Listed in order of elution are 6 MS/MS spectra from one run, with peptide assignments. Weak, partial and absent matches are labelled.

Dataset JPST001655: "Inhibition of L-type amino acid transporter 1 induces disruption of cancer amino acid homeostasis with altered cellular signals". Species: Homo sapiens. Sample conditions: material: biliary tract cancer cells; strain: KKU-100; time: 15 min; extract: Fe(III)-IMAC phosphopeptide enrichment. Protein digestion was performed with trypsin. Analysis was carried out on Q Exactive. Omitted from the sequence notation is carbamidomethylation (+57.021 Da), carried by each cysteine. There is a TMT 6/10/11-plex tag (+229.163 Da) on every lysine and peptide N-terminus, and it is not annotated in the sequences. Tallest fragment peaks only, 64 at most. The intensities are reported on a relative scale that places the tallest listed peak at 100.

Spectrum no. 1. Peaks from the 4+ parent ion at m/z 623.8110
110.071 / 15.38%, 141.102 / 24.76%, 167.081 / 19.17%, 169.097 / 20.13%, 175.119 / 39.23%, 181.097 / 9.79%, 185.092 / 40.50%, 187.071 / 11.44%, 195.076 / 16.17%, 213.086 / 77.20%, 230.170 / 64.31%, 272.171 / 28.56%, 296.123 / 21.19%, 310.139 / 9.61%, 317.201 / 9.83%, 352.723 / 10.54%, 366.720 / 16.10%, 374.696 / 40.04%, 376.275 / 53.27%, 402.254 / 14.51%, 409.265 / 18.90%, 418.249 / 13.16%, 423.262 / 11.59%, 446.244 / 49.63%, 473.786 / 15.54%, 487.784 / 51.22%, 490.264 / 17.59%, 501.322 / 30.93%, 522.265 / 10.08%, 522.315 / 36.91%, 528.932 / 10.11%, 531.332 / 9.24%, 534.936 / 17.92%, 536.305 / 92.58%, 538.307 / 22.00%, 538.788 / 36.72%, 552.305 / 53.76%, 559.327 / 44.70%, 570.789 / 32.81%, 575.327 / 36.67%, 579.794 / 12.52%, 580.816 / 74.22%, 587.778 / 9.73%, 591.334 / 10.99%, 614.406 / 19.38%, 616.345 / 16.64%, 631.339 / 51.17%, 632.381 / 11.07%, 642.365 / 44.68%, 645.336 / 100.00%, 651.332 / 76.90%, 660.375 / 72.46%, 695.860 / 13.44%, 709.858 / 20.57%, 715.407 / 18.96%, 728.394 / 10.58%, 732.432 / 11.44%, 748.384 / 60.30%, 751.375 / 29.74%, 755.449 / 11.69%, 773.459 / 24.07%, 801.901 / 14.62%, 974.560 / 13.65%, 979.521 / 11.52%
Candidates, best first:
1) SELTLTPDPAPPM(ox)AHS(ph)PLHR (almost certain, 98%)
Formula: C103[13C]4H172N28[15N]O35PS
Intensity explained: 27%
Taxon: Homo sapiens
Annotation:
110.071 / 15.38% immonium H, 141.102 / 24.76% n/a, 167.081 / 19.17% n/a, 169.097 / 20.13% n/a, 175.119 / 39.23% y1, 181.097 / 9.79% n/a, 185.092 / 40.50% n/a, 187.071 / 11.44% n/a, 195.076 / 16.17% n/a, 213.086 / 77.20% n/a, 230.170 / 64.31% whole tag, 272.171 / 28.56% n/a, 296.123 / 21.19% n/a, 310.139 / 9.61% internal PDP, 317.201 / 9.83% b1, 352.723 / 10.54% n/a, 366.720 / 16.10% n/a, 374.696 / 40.04% n/a, 376.275 / 53.27% n/a, 402.254 / 14.51% n/a, 409.265 / 18.90% n/a, 418.249 / 13.16% a2, 423.262 / 11.59% n/a, 446.244 / 49.63% b2, 473.786 / 15.54% n/a, 487.784 / 51.22% n/a, 490.264 / 17.59% n/a, 501.322 / 30.93% n/a, 522.265 / 10.08% y9-H3PO4++, 522.315 / 36.91% y4, 528.932 / 10.11% n/a, 531.332 / 9.24% a3, 534.936 / 17.92% n/a, 536.305 / 92.58% n/a, 538.307 / 22.00% n/a, 538.788 / 36.72% n/a, 552.305 / 53.76% n/a, 559.327 / 44.70% b3, 570.789 / 32.81% y10-H3PO4++, 575.327 / 36.67% n/a, 579.794 / 12.52% n/a, 580.816 / 74.22% n/a, 587.778 / 9.73% n/a, 591.334 / 10.99% y5-H3PO4, 614.406 / 19.38% n/a, 616.345 / 16.64% n/a, 631.339 / 51.17% n/a, 632.381 / 11.07% a4, 642.365 / 44.68% b4-H2O, 645.336 / 100.00% n/a, 651.332 / 76.90% n/a, 660.375 / 72.46% b4, 695.860 / 13.44% n/a, 709.858 / 20.57% n/a, 715.407 / 18.96% n/a, 728.394 / 10.58% y6-H3PO4, 732.432 / 11.44% n/a, 748.384 / 60.30% n/a, 751.375 / 29.74% n/a, 755.449 / 11.69% b5-H2O, 773.459 / 24.07% b5, 801.901 / 14.62% n/a, 974.560 / 13.65% n/a, 979.521 / 11.52% n/a

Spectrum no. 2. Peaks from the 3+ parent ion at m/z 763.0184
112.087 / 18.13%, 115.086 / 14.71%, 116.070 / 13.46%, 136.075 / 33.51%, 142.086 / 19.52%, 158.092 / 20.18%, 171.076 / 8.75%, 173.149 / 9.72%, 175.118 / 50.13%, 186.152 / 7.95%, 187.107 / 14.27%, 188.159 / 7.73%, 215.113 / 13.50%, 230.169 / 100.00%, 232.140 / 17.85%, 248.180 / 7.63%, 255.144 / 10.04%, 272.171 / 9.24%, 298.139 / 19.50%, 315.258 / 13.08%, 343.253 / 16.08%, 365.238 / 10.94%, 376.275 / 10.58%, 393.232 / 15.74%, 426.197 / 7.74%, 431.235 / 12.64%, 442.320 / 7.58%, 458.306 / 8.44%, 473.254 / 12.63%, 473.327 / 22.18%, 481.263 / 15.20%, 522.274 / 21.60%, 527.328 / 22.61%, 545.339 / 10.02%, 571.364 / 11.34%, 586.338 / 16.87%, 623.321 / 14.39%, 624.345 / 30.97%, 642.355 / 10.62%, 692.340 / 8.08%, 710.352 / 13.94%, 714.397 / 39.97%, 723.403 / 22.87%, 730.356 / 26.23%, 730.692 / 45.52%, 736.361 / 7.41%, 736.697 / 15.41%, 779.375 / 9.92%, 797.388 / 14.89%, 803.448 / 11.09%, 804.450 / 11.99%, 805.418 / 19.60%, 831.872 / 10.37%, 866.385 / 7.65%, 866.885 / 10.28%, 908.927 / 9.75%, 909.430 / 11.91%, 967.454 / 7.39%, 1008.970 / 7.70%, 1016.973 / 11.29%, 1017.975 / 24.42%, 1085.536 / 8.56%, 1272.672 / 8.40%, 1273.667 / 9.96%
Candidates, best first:
1) YETSSTSAGDRYDS(ph)LLGR (almost certain, 99%)
Formula: C90[13C]4H149N25[15N]O38P
Intensity explained: 51%
Taxon: Homo sapiens
Annotation:
112.087 / 18.13% immonium R-NH3, 115.086 / 14.71% n/a, 116.070 / 13.46% n/a, 136.075 / 33.51% immonium Y, 142.086 / 19.52% n/a, 158.092 / 20.18% y1-NH3, 171.076 / 8.75% n/a, 173.149 / 9.72% n/a, 175.118 / 50.13% y1, 186.152 / 7.95% n/a, 187.107 / 14.27% n/a, 188.159 / 7.73% n/a, 215.113 / 13.50% y2-NH3, 230.169 / 100.00% whole tag, 232.140 / 17.85% y2, 248.180 / 7.63% n/a, 255.144 / 10.04% n/a, 272.171 / 9.24% n/a, 298.139 / 19.50% n/a, 315.258 / 13.08% n/a, 343.253 / 16.08% n/a, 365.238 / 10.94% a1, 376.275 / 10.58% n/a, 393.232 / 15.74% b1, 426.197 / 7.74% n/a, 431.235 / 12.64% n/a, 442.320 / 7.58% n/a, 458.306 / 8.44% y4, 473.254 / 12.63% n/a, 473.327 / 22.18% n/a, 481.263 / 15.20% y8-H3PO4++, 522.274 / 21.60% b2, 527.328 / 22.61% y5-H3PO4, 545.339 / 10.02% n/a, 571.364 / 11.34% n/a, 586.338 / 16.87% n/a, 623.321 / 14.39% b3, 624.345 / 30.97% n/a, 642.355 / 10.62% y6-H3PO4, 692.340 / 8.08% b4-H2O, 710.352 / 13.94% b4, 714.397 / 39.97% n/a, 723.403 / 22.87% n/a, 730.356 / 26.23% parent-H3PO4+++, 730.692 / 45.52% parent-H3PO4+++ M+1, 736.361 / 7.41% n/a, 736.697 / 15.41% n/a, 779.375 / 9.92% b5-H2O, 797.388 / 14.89% b5, 803.448 / 11.09% n/a, 804.450 / 11.99% n/a, 805.418 / 19.60% y7-H3PO4, 831.872 / 10.37% b13++, 866.385 / 7.65% b14-H3PO4++, 866.885 / 10.28% b14-H3PO4++ M+1, 908.927 / 9.75% n/a, 909.430 / 11.91% n/a, 967.454 / 7.39% b7-H2O, 1008.970 / 7.70% n/a, 1016.973 / 11.29% n/a, 1017.975 / 24.42% n/a, 1085.536 / 8.56% n/a, 1272.672 / 8.40% n/a, 1273.667 / 9.96% n/a

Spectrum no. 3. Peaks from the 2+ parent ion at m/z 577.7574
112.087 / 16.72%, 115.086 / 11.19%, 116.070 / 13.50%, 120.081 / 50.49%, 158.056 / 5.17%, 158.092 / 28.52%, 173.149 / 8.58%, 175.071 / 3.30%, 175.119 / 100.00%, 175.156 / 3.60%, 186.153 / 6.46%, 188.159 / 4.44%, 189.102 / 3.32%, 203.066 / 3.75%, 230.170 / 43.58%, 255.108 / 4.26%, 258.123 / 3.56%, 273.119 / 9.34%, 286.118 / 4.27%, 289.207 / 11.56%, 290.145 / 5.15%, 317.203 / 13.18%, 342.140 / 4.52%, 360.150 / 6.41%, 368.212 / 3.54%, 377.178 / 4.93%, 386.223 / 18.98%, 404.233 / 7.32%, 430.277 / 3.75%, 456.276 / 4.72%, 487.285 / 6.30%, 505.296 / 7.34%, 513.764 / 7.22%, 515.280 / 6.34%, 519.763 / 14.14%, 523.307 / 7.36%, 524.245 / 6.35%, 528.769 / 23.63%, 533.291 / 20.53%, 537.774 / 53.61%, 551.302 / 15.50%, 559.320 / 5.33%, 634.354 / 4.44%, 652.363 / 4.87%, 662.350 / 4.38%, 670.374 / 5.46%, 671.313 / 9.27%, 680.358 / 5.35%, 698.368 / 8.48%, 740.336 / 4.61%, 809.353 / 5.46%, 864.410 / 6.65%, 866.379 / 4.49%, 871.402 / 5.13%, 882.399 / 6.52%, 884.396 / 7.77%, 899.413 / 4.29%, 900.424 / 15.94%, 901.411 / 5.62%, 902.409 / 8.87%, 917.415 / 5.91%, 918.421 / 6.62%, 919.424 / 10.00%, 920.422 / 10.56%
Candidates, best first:
1) SS(ph)FFSDR (almost certain, 99%)
Formula: C45[13C]4H73N11[15N]O18P
Intensity explained: 53%
Taxon: Homo sapiens
Annotation:
112.087 / 16.72% immonium R-NH3, 115.086 / 11.19% n/a, 116.070 / 13.50% n/a, 120.081 / 50.49% immonium F, 158.056 / 5.17% n/a, 158.092 / 28.52% y1-NH3, 173.149 / 8.58% n/a, 175.071 / 3.30% internal SD-CO, 175.119 / 100.00% y1, 175.156 / 3.60% n/a, 186.153 / 6.46% n/a, 188.159 / 4.44% n/a, 189.102 / 3.32% n/a, 203.066 / 3.75% internal SD, 230.170 / 43.58% whole tag, 255.108 / 4.26% n/a, 258.123 / 3.56% n/a, 273.119 / 9.34% y2-NH3, 286.118 / 4.27% n/a, 289.207 / 11.56% a1, 290.145 / 5.15% y2, 317.203 / 13.18% b1, 342.140 / 4.52% n/a, 360.150 / 6.41% y3-NH3, 368.212 / 3.54% n/a, 377.178 / 4.93% y3, 386.223 / 18.98% b2-H3PO4, 404.233 / 7.32% n/a, 430.277 / 3.75% n/a, 456.276 / 4.72% n/a, 487.285 / 6.30% n/a, 505.296 / 7.34% n/a, 513.764 / 7.22% n/a, 515.280 / 6.34% n/a, 519.763 / 14.14% n/a, 523.307 / 7.36% n/a, 524.245 / 6.35% y4, 528.769 / 23.63% parent-H3PO4++, 533.291 / 20.53% b3-H3PO4, 537.774 / 53.61% n/a, 551.302 / 15.50% n/a, 559.320 / 5.33% n/a, 634.354 / 4.44% n/a, 652.363 / 4.87% n/a, 662.350 / 4.38% n/a, 670.374 / 5.46% n/a, 671.313 / 9.27% y5, 680.358 / 5.35% b4-H3PO4, 698.368 / 8.48% n/a, 740.336 / 4.61% y6-H3PO4, 809.353 / 5.46% n/a, 864.410 / 6.65% n/a, 866.379 / 4.49% n/a, 871.402 / 5.13% n/a, 882.399 / 6.52% n/a, 884.396 / 7.77% n/a, 899.413 / 4.29% n/a, 900.424 / 15.94% n/a, 901.411 / 5.62% n/a, 902.409 / 8.87% n/a, 917.415 / 5.91% n/a, 918.421 / 6.62% n/a, 919.424 / 10.00% n/a, 920.422 / 10.56% n/a

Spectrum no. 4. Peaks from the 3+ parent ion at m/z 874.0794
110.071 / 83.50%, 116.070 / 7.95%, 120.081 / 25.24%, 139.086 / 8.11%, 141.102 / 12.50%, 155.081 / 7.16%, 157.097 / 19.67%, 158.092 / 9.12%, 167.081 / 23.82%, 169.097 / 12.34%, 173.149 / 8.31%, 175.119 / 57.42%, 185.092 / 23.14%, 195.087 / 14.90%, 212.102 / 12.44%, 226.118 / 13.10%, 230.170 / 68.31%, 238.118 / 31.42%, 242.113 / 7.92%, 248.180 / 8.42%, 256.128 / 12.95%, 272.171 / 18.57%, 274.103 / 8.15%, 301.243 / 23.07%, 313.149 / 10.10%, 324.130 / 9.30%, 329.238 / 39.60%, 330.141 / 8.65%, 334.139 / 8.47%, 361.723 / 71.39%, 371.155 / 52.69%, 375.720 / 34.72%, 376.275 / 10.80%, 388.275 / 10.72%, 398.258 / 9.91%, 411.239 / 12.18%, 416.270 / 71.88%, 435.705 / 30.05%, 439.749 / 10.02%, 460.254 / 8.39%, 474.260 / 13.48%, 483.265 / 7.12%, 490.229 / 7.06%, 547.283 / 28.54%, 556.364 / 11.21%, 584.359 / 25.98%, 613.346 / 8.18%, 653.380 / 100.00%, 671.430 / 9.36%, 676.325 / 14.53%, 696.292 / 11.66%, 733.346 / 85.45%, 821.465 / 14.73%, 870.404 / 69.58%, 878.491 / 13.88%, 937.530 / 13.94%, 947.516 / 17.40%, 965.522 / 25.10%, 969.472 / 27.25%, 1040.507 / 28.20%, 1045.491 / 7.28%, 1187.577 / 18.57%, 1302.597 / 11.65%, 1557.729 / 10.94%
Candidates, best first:
1) VSPAS(ph)PAGSPSADFAVHGESLGDR (almost certain, 99%)
Formula: C106[13C]4H172N30[15N]O41P
Intensity explained: 80%
Taxon: Homo sapiens
Annotation:
110.071 / 83.50% immonium H, 116.070 / 7.95% n/a, 120.081 / 25.24% immonium F, 139.086 / 8.11% n/a, 141.102 / 12.50% internal PA-CO, 155.081 / 7.16% n/a, 157.097 / 19.67% internal SP-CO, 158.092 / 9.12% y1-NH3, 167.081 / 23.82% internal SP-H2O, 169.097 / 12.34% internal PA, 173.149 / 8.31% n/a, 175.119 / 57.42% y1, 185.092 / 23.14% internal SP, 195.087 / 14.90% internal HG, 212.102 / 12.44% n/a, 226.118 / 13.10% internal PAG, 230.170 / 68.31% whole tag, 238.118 / 31.42% internal SPA-H2O, 242.113 / 7.92% internal GSP, 248.180 / 8.42% n/a, 256.128 / 12.95% internal SPA, 272.171 / 18.57% n/a, 274.103 / 8.15% internal SAD, 301.243 / 23.07% a1, 313.149 / 10.10% internal PAGS, 324.130 / 9.30% internal HGE, 329.238 / 39.60% b1, 330.141 / 8.65% y3-NH3, 334.139 / 8.47% internal ADF, 361.723 / 71.39% n/a, 371.155 / 52.69% internal PSAD, 375.720 / 34.72% n/a, 376.275 / 10.80% n/a, 388.275 / 10.72% a2, 398.258 / 9.91% b2-H2O, 411.239 / 12.18% n/a, 416.270 / 71.88% b2, 435.705 / 30.05% y8++, 439.749 / 10.02% n/a, 460.254 / 8.39% y4, 474.260 / 13.48% n/a, 483.265 / 7.12% n/a, 490.229 / 7.06% n/a, 547.283 / 28.54% y5, 556.364 / 11.21% a4, 584.359 / 25.98% b4, 613.346 / 8.18% n/a, 653.380 / 100.00% b5-H3PO4, 671.430 / 9.36% n/a, 676.325 / 14.53% y6, 696.292 / 11.66% n/a, 733.346 / 85.45% y7, 821.465 / 14.73% b7-H3PO4, 870.404 / 69.58% y8, 878.491 / 13.88% b8-H3PO4, 937.530 / 13.94% n/a, 947.516 / 17.40% n/a, 965.522 / 25.10% b9-H3PO4, 969.472 / 27.25% y9, 1040.507 / 28.20% y10, 1045.491 / 7.28% b9-H2O, 1187.577 / 18.57% y11, 1302.597 / 11.65% y12, 1557.729 / 10.94% y15

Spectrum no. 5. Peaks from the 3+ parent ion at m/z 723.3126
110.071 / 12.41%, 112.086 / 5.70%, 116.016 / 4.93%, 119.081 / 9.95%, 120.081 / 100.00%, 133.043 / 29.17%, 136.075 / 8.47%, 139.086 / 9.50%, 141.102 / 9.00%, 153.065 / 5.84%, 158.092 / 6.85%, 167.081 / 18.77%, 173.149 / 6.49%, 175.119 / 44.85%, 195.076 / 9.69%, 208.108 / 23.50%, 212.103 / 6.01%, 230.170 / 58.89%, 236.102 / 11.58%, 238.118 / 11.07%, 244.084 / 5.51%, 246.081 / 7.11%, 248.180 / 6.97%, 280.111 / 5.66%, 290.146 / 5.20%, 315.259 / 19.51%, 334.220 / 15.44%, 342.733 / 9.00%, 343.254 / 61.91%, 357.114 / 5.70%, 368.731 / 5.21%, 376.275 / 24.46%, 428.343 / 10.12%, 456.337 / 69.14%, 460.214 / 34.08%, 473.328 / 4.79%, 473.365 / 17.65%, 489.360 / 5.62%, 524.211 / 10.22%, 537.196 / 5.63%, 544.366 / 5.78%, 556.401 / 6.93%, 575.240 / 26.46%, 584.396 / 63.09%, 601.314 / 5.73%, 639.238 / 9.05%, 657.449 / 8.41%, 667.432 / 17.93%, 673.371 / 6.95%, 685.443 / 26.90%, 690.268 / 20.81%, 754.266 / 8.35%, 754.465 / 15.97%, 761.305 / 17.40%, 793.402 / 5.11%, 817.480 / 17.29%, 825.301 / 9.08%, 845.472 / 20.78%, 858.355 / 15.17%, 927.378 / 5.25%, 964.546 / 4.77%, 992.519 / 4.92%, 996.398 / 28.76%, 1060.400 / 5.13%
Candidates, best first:
1) LLQTCFSS(ph)PADDSM(ox)DR (more likely than not, 80%)
2) LLQTCFS(ph)SPADDSM(ox)DR (less likely, 20%)
Taxon: Homo sapiens
Annotation for the leading candidate:
110.071 / 12.41% n/a, 112.086 / 5.70% immonium R-NH3, 116.016 / 4.93% n/a, 119.081 / 9.95% n/a, 120.081 / 100.00% immonium F, 133.043 / 29.17% immonium C(cam), 136.075 / 8.47% n/a, 139.086 / 9.50% n/a, 141.102 / 9.00% n/a, 153.065 / 5.84% n/a, 158.092 / 6.85% y1-NH3, 167.081 / 18.77% n/a, 173.149 / 6.49% n/a, 175.119 / 44.85% y1, 195.076 / 9.69% n/a, 208.108 / 23.50% n/a, 212.103 / 6.01% n/a, 230.170 / 58.89% whole tag, 236.102 / 11.58% n/a, 238.118 / 11.07% n/a, 244.084 / 5.51% n/a, 246.081 / 7.11% n/a, 248.180 / 6.97% n/a, 280.111 / 5.66% n/a, 290.146 / 5.20% y2, 315.259 / 19.51% a1, 334.220 / 15.44% n/a, 342.733 / 9.00% n/a, 343.254 / 61.91% b1, 357.114 / 5.70% n/a, 368.731 / 5.21% n/a, 376.275 / 24.46% n/a, 428.343 / 10.12% a2, 456.337 / 69.14% b2, 460.214 / 34.08% y4-CH4SO, 473.328 / 4.79% n/a, 473.365 / 17.65% n/a, 489.360 / 5.62% n/a, 524.211 / 10.22% y4, 537.196 / 5.63% n/a, 544.366 / 5.78% n/a, 556.401 / 6.93% a3, 575.240 / 26.46% y5-CH4SO, 584.396 / 63.09% b3, 601.314 / 5.73% n/a, 639.238 / 9.05% y5, 657.449 / 8.41% a4, 667.432 / 17.93% b4-H2O, 673.371 / 6.95% n/a, 685.443 / 26.90% b4, 690.268 / 20.81% y6-CH4SO, 754.266 / 8.35% y6, 754.465 / 15.97% n/a, 761.305 / 17.40% y7-CH4SO, 793.402 / 5.11% n/a, 817.480 / 17.29% a5, 825.301 / 9.08% y7, 845.472 / 20.78% b5, 858.355 / 15.17% y8-CH4SO, 927.378 / 5.25% n/a, 964.546 / 4.77% n/a, 992.519 / 4.92% n/a, 996.398 / 28.76% n/a, 1060.400 / 5.13% n/a

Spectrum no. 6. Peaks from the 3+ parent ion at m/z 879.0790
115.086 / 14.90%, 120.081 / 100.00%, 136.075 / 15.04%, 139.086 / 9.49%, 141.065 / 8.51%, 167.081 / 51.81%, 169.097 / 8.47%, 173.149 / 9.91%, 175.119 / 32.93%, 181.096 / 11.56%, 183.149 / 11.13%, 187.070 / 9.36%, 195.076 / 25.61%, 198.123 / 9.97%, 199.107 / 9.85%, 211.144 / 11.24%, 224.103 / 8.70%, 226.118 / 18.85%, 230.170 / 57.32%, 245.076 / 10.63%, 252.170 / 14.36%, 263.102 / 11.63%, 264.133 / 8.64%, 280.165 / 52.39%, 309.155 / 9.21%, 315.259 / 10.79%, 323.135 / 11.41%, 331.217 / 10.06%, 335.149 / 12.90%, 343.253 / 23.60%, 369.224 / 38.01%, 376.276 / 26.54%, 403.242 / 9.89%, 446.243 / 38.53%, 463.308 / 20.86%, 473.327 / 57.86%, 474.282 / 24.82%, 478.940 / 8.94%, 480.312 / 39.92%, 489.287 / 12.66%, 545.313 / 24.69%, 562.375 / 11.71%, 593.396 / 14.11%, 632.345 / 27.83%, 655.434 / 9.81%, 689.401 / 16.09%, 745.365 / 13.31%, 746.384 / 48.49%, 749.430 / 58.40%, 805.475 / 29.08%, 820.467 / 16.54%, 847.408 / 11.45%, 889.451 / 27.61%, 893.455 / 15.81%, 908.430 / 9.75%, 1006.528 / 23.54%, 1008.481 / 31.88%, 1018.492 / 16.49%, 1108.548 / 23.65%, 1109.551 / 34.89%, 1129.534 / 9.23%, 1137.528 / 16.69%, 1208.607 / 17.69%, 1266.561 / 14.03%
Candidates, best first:
1) LHLET(ph)PQPS(ph)PQEGGSVDIWR (highly likely, 90%)
Formula: C107[13C]4H174N29[15N]O40P2
Intensity explained: 21%
Taxon: Homo sapiens
Annotation:
115.086 / 14.90% n/a, 120.081 / 100.00% n/a, 136.075 / 15.04% n/a, 139.086 / 9.49% n/a, 141.065 / 8.51% n/a, 167.081 / 51.81% n/a, 169.097 / 8.47% n/a, 173.149 / 9.91% n/a, 175.119 / 32.93% y1, 181.096 / 11.56% n/a, 183.149 / 11.13% n/a, 187.070 / 9.36% n/a, 195.076 / 25.61% n/a, 198.123 / 9.97% n/a, 199.107 / 9.85% n/a, 211.144 / 11.24% n/a, 224.103 / 8.70% n/a, 226.118 / 18.85% n/a, 230.170 / 57.32% whole tag, 245.076 / 10.63% n/a, 252.170 / 14.36% n/a, 263.102 / 11.63% n/a, 264.133 / 8.64% n/a, 280.165 / 52.39% n/a, 309.155 / 9.21% n/a, 315.259 / 10.79% a1, 323.135 / 11.41% n/a, 331.217 / 10.06% n/a, 335.149 / 12.90% n/a, 343.253 / 23.60% b1, 369.224 / 38.01% n/a, 376.276 / 26.54% n/a, 403.242 / 9.89% b5-H3PO4++, 446.243 / 38.53% n/a, 463.308 / 20.86% n/a, 473.327 / 57.86% n/a, 474.282 / 24.82% y3, 478.940 / 8.94% n/a, 480.312 / 39.92% b2, 489.287 / 12.66% n/a, 545.313 / 24.69% n/a, 562.375 / 11.71% n/a, 593.396 / 14.11% b3, 632.345 / 27.83% n/a, 655.434 / 9.81% n/a, 689.401 / 16.09% n/a, 745.365 / 13.31% n/a, 746.384 / 48.49% n/a, 749.430 / 58.40% n/a, 805.475 / 29.08% b5-H3PO4, 820.467 / 16.54% n/a, 847.408 / 11.45% n/a, 889.451 / 27.61% y8, 893.455 / 15.81% n/a, 908.430 / 9.75% n/a, 1006.528 / 23.54% n/a, 1008.481 / 31.88% n/a, 1018.492 / 16.49% y9, 1108.548 / 23.65% n/a, 1109.551 / 34.89% n/a, 1129.534 / 9.23% y10-NH3, 1137.528 / 16.69% n/a, 1208.607 / 17.69% n/a, 1266.561 / 14.03% n/a